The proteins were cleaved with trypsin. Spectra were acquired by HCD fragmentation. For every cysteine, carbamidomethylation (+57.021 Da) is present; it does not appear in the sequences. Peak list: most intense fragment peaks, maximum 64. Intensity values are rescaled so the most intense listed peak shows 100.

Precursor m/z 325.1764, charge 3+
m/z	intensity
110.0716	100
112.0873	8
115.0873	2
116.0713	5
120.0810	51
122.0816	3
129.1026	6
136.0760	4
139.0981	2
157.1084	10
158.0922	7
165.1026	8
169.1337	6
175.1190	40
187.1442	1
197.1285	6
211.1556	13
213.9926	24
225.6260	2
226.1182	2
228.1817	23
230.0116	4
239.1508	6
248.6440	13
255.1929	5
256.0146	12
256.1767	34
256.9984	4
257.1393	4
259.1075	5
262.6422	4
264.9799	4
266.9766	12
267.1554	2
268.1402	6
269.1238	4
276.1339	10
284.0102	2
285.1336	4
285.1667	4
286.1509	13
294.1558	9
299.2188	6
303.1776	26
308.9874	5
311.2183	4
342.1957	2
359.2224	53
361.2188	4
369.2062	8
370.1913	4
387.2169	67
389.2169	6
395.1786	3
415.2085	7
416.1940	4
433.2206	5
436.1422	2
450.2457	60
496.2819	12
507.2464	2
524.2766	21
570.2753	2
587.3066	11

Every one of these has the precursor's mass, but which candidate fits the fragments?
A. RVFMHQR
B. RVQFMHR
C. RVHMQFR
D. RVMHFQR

It is D, RVMHFQR. Per candidate, the matched b and y ions number 3 for A, 2 for B, 6 for C and 10 for D.

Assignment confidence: 98%
Fragment ions: 110.0716 = immonium H, 112.0873 = immonium R-NH3, 120.0810 = b2-NH3++, 157.1084 = y1-H2O, 158.0922 = y1-NH3, 175.1190 = y1, 225.6260 = y3++, 228.1817 = a2, 239.1508 = b2-NH3, 256.1767 = b2, 257.1393 = HF-CO internal, 262.6422 = b4++, 276.1339 = FQ internal, 285.1336 = HF internal, 285.1667 = y2-H2O, 286.1509 = y2-NH3, 294.1558 = y4++, 303.1776 = y2, 359.2224 = a3, 369.2062 = b3-H2O, 370.1913 = b3-NH3, 387.2169 = b3, 433.2206 = y3-NH3, 450.2457 = y3, 496.2819 = a4, 507.2464 = b4-NH3, 524.2766 = b4, 570.2753 = y4-NH3, 587.3066 = y4